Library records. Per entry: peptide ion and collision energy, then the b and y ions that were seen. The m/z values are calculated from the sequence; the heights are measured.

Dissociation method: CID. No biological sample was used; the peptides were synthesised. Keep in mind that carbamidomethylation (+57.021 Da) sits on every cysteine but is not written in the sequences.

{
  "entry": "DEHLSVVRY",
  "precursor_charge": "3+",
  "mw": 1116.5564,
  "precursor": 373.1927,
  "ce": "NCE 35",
  "peaks": [[182.081,7,"y1"],[219.129,14,"y3^2"],[245.077,7,"b2"],[248.114,1,"b4^2"],[268.663,31,"y4^2"],[291.630,25,"b5^2"],[312.179,3,"y5^2"],[338.182,19,"y2"],[341.164,12,"b6^2"],[368.721,1,"y6^2"],[382.136,6,"b3"],[390.698,3,"b7^2"],[437.251,100,"y3"],[468.749,13,"b8^2"],[495.220,4,"b4"],[536.319,20,"y4"],[582.252,28,"b5"],[623.351,1,"y5"],[681.320,4,"b6"],[780.389,1,"b7"]]
}

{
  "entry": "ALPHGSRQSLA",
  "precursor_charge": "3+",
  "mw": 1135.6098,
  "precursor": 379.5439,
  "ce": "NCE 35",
  "peaks": [[185.128,10,"b2"],[203.139,1,"y2"],[210.124,1,"b4^2"],[282.150,1,"b6^2"],[282.181,1,"b3"],[290.171,1,"y3"],[331.185,1,"y6^2"],[359.696,1,"y7^2"],[360.201,1,"b7^2"],[418.230,1,"y4"],[419.240,1,"b4"],[424.230,1,"b8^2"],[428.225,1,"y8^2"],[467.746,13,"b9^2"],[476.752,100,"y9^2"],[524.288,21,"b10^2"],[533.294,1,"y10^2"],[563.294,1,"b6"],[574.331,1,"y5"],[661.363,1,"y6"],[718.384,1,"y7"],[719.395,1,"b7"],[855.443,1,"y8"],[934.485,1,"b9"],[952.496,1,"y9"]]
}

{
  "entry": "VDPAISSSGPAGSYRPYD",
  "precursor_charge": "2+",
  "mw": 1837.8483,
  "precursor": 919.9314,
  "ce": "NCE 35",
  "peaks": [[297.108,1,"y2"],[312.155,1,"b3"],[383.193,2,"b4"],[394.161,8,"y3"],[496.277,10,"b5"],[513.238,1,"y9^2"],[541.749,1,"y10^2"],[550.262,8,"y4"],[583.309,4,"b6"],[585.265,1,"y11^2"],[628.781,1,"y12^2"],[670.341,3,"b7"],[672.297,1,"y13^2"],[713.325,6,"y5"],[723.355,2,"b15^2"],[728.839,2,"y14^2"],[757.373,7,"b8"],[771.881,1,"b16^2"],[800.357,5,"y6"],[812.884,100,"y16^2"],[814.394,10,"b9"],[853.413,13,"b17^2"],[857.379,12,"y7"],[870.397,1,"y17^2"],[911.447,1,"b10"],[928.416,1,"y8"],[982.484,6,"b11"],[1025.469,15,"y9"],[1039.505,3,"b12"],[1082.490,18,"y10"],[1126.537,3,"b13"],[1169.522,11,"y11"],[1256.554,11,"y12"],[1289.601,5,"b14"],[1343.586,28,"y13"],[1445.702,20,"b15"],[1456.670,4,"y14"],[1527.707,1,"y15"],[1542.755,1,"b16"],[1624.760,1,"y16"]]
}

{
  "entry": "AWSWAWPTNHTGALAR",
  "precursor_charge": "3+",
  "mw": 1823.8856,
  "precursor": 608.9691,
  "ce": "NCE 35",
  "peaks": [[175.119,1,"y1"],[180.124,1,"y3^2"],[244.153,1,"y5^2"],[246.156,1,"y2"],[258.124,11,"b2"],[345.156,6,"b3"],[359.240,1,"y3"],[363.206,1,"y7^2"],[420.228,1,"y8^2"],[430.277,1,"y4"],[470.752,4,"y9^2"],[487.299,3,"y5"],[519.278,45,"y10^2"],[531.235,4,"b4"],[588.346,4,"y6"],[602.272,14,"b5"],[612.318,5,"y11^2"],[619.281,1,"b10^2"],[647.836,28,"y12^2"],[669.804,1,"b11^2"],[698.315,2,"b12^2"],[725.405,3,"y7"],[740.876,23,"y13^2"],[784.392,100,"y14^2"],[788.352,10,"b6"],[790.376,1,"b14^2"],[825.894,2,"b15^2"],[839.448,8,"y8"],[885.404,2,"b7"],[940.496,2,"y9"],[1037.549,1,"y10"]]
}

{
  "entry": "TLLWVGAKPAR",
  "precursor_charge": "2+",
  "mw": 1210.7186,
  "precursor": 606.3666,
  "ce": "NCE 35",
  "peaks": [[175.119,2,"y1"],[215.139,14,"b2"],[246.156,1,"y2"],[300.185,9,"y6^2"],[328.223,15,"b3"],[343.209,24,"y3"],[349.719,7,"y7^2"],[435.266,1,"b8^2"],[442.759,44,"y8^2"],[471.304,14,"y4"],[499.301,56,"y9^2"],[514.302,33,"b4"],[519.311,1,"b10^2"],[542.341,16,"y5"],[555.843,8,"y10^2"],[599.362,100,"y6"],[613.371,7,"b5"],[670.392,2,"b6"],[698.431,72,"y7"],[741.429,5,"b7"],[869.524,2,"b8"],[884.510,38,"y8"],[966.577,1,"b9"],[997.594,15,"y9"],[1037.614,3,"b10"],[1110.678,1,"y10"]]
}

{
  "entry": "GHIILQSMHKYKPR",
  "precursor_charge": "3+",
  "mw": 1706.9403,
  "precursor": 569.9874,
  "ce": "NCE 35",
  "peaks": [[175.119,1,"y1"],[195.088,21,"b2"],[200.637,1,"y3^2"],[211.132,1,"b4^2"],[272.172,2,"y2"],[282.169,1,"y4^2"],[308.172,19,"b3"],[346.216,1,"y5^2"],[375.219,1,"b7^2"],[400.267,2,"y3"],[414.746,5,"y6^2"],[421.256,4,"b4"],[480.266,2,"y7^2"],[509.269,3,"b9^2"],[523.782,6,"y8^2"],[534.340,7,"b5"],[563.330,9,"y4"],[573.316,1,"b10^2"],[587.811,6,"y9^2"],[644.353,25,"y10^2"],[654.848,1,"b11^2"],[662.398,2,"b6"],[691.425,6,"y5"],[700.895,86,"y11^2"],[718.895,2,"b12^2"],[749.430,3,"b7"],[757.437,100,"y12^2"],[767.422,1,"b13^2"],[825.967,1,"y13^2"],[828.484,3,"y6"],[880.471,1,"b8"],[959.524,1,"y7"],[1017.530,1,"b9"],[1046.556,1,"y8"],[1174.615,1,"y9"],[1287.699,1,"y10"]]
}

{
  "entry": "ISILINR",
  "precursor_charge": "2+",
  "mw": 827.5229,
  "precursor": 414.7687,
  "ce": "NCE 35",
  "peaks": [[314.207,15,"b3"],[314.711,39,"y5^2"],[358.227,2,"y6^2"],[402.246,86,"y3"],[427.292,28,"b4"],[515.330,93,"y4"],[540.376,8,"b5"],[628.414,100,"y5"],[654.419,1,"b6"],[715.446,32,"y6"]]
}

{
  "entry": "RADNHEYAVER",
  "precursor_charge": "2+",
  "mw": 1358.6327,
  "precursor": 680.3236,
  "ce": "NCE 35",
  "peaks": [[228.146,3,"b2"],[297.641,1,"b5^2"],[304.162,2,"y2"],[319.169,1,"y5^2"],[343.172,55,"b3"],[362.162,7,"b6^2"],[403.230,2,"y3"],[443.694,15,"b7^2"],[452.220,1,"y7^2"],[457.215,8,"b4"],[474.267,4,"y4"],[479.212,30,"b8^2"],[509.241,1,"y8^2"],[528.747,7,"b9^2"],[593.268,11,"b10^2"],[594.274,13,"b5"],[602.273,7,"y10^2"],[637.330,47,"y5"],[723.317,31,"b6"],[766.373,8,"y6"],[886.380,9,"b7"],[903.432,13,"y7"],[957.417,10,"b8"],[1017.475,100,"y8"],[1056.486,11,"b9"],[1132.502,10,"y9"],[1185.528,46,"b10"],[1203.539,16,"y10"]]
}

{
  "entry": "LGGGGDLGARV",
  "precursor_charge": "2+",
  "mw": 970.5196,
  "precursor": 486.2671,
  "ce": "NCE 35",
  "peaks": [[171.113,14,"b2"],[228.134,7,"b3"],[258.169,1,"y5^2"],[274.187,15,"y2"],[285.156,6,"b4"],[342.177,6,"b5"],[344.193,5,"y7^2"],[345.224,13,"y3"],[372.704,3,"y8^2"],[401.214,28,"y9^2"],[402.246,100,"y4"],[427.728,64,"b10^2"],[429.725,20,"y10^2"],[457.204,27,"b6"],[515.330,54,"y5"],[570.288,22,"b7"],[627.310,4,"b8"],[630.357,20,"y6"],[687.378,26,"y7"],[698.347,6,"b9"],[744.400,19,"y8"],[801.421,68,"y9"],[854.448,2,"b10"],[858.443,60,"y10"]]
}

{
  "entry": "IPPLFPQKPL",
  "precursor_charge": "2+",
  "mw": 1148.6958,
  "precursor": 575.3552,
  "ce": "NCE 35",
  "peaks": [[211.144,10,"b2"],[229.155,9,"y2"],[291.684,1,"y5^2"],[308.197,2,"b3"],[357.250,3,"y3"],[421.281,7,"b4"],[461.281,1,"b8^2"],[470.287,16,"y8^2"],[485.308,1,"y4"],[509.808,12,"b9^2"],[518.813,100,"y9^2"],[568.349,17,"b5"],[582.361,11,"y5"],[665.402,1,"b6"],[729.429,11,"y6"],[793.461,2,"b7"],[842.513,2,"y7"],[921.556,14,"b8"],[939.566,51,"y8"],[1018.608,1,"b9"],[1036.619,1,"y9"]]
}

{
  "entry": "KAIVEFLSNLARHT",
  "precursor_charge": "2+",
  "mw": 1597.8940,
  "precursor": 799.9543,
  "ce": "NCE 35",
  "peaks": [[257.124,3,"y2"],[313.223,6,"b3"],[401.247,1,"b7^2"],[412.292,6,"b4"],[413.226,8,"y3"],[456.257,1,"y8^2"],[484.263,10,"y4"],[529.791,1,"y9^2"],[541.334,8,"b5"],[558.327,2,"b10^2"],[593.845,1,"b11^2"],[594.312,2,"y10^2"],[597.347,5,"y5"],[643.846,3,"y11^2"],[671.896,29,"b12^2"],[688.403,14,"b6"],[700.388,16,"y12^2"],[711.390,14,"y6"],[735.907,8,"y13^2"],[740.425,100,"b13^2"],[801.487,2,"b7"],[888.519,16,"b8"],[911.506,18,"y8"],[1002.562,5,"b9"],[1058.574,28,"y9"],[1115.646,9,"b10"],[1186.683,10,"b11"],[1187.617,23,"y10"],[1286.685,12,"y11"],[1342.784,25,"b12"],[1399.769,2,"y12"],[1470.806,1,"y13"],[1479.843,1,"b13"]]
}

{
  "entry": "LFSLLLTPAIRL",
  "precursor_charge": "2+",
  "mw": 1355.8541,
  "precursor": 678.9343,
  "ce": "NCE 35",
  "peaks": [[261.160,4,"b2"],[288.203,12,"y2"],[348.192,6,"b3"],[392.258,1,"y7^2"],[401.287,3,"y3"],[461.276,8,"b4"],[472.324,3,"y4"],[505.342,2,"y9^2"],[569.377,91,"y5"],[574.360,30,"b5"],[613.387,80,"b11^2"],[622.392,20,"y11^2"],[670.425,100,"y6"],[687.444,12,"b6"],[783.509,68,"y7"],[788.492,39,"b7"],[885.544,1,"b8"],[896.593,31,"y8"],[956.582,2,"b9"],[1009.677,4,"y9"],[1069.666,11,"b10"],[1096.709,9,"y10"],[1225.767,2,"b11"],[1243.777,1,"y11"]]
}

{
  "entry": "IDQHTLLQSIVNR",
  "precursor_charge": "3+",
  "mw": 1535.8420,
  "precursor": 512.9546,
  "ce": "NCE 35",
  "peaks": [[175.119,1,"y1"],[229.118,1,"b2"],[251.161,2,"y4^2"],[289.162,7,"y2"],[294.677,2,"y5^2"],[298.145,1,"b5^2"],[354.687,2,"b6^2"],[357.177,1,"b3"],[358.706,8,"y6^2"],[388.230,100,"y3"],[411.229,10,"b7^2"],[415.248,7,"y7^2"],[471.790,1,"y8^2"],[475.259,41,"b8^2"],[494.236,4,"b4"],[501.314,59,"y4"],[518.775,7,"b9^2"],[522.314,1,"y9^2"],[575.317,59,"b10^2"],[588.346,50,"y5"],[595.283,2,"b5"],[624.851,3,"b11^2"],[654.873,3,"y11^2"],[681.872,1,"b12^2"],[708.367,13,"b6"],[712.386,9,"y12^2"],[716.405,12,"y6"],[821.452,12,"b7"],[829.489,1,"y7"],[949.510,3,"b8"],[1036.542,4,"b9"],[1149.626,1,"b10"]]
}